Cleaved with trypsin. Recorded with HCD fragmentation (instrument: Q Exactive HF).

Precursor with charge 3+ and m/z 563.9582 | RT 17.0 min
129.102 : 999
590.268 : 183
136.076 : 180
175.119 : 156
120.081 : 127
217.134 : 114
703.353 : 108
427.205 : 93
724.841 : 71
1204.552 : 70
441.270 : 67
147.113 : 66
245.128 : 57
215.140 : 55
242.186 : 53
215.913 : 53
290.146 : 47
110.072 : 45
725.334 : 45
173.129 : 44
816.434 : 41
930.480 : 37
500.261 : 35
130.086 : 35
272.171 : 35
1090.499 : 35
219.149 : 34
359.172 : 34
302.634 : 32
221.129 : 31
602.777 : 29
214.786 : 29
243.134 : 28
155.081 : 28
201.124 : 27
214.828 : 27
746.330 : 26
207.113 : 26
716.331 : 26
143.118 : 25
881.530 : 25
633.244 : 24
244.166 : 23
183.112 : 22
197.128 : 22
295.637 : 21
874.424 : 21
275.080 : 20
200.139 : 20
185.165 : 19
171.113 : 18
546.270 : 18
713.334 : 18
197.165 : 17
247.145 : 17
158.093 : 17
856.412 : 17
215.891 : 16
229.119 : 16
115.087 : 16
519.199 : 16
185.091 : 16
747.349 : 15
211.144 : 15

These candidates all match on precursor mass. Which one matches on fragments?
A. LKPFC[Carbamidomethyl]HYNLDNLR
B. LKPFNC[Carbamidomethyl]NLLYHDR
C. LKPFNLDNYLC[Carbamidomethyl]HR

B; LKPFNC[Carbamidomethyl]NLLYHDR.

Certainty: 99%
Peak identities: {"H immonium": 110.072, "F immonium": 120.081, "Y immonium": 136.076, "y1-17": 158.093, "y1": 175.119, "b2": 242.186, "y2": 290.146, "y4^2": 295.637, "PFN internal": 359.172, "y3": 427.205, "PFNC[Carbamidomethyl] internal": 519.199, "y4": 590.268, "y9^2": 602.777, "PFNC[Carbamidomethyl]N internal": 633.244, "y5": 703.353, "y11-17^2": 716.331, "y11^2": 724.841, "PFNC[Carbamidomethyl]NL internal": 746.330, "y6": 816.434, "b7-18": 856.412, "b7": 874.424, "y7": 930.480, "y9": 1204.552}